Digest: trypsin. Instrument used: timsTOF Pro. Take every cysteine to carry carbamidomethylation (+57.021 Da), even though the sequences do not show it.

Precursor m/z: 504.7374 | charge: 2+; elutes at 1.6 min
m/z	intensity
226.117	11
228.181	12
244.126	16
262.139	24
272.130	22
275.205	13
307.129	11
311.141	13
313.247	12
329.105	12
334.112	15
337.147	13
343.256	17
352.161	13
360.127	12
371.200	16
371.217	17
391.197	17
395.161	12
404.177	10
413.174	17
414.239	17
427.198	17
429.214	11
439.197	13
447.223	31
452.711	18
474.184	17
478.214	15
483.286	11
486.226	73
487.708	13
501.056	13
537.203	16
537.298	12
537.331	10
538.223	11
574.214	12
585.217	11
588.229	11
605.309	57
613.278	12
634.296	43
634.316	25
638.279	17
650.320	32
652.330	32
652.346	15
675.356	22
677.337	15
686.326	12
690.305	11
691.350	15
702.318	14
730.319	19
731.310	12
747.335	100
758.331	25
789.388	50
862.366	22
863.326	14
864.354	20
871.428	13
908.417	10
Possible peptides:
#1 DRVDFNDK (prob. 95%)
Modifications: none
Calculated monoisotopic mass: 1007.4672 Da
Mass error: -6.9 ppm
Bond coverage: 6 of 7
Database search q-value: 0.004
Observed mass: 1007.460 Da
Matched peaks: 244.126 = y2-18, 262.139 = y2, 272.130 = b2, 371.200 = b3, 447.223 = y7^2, 486.226 = b4, 638.279 = y5, 730.319 = b6-17, 747.335 = b6, 862.366 = b7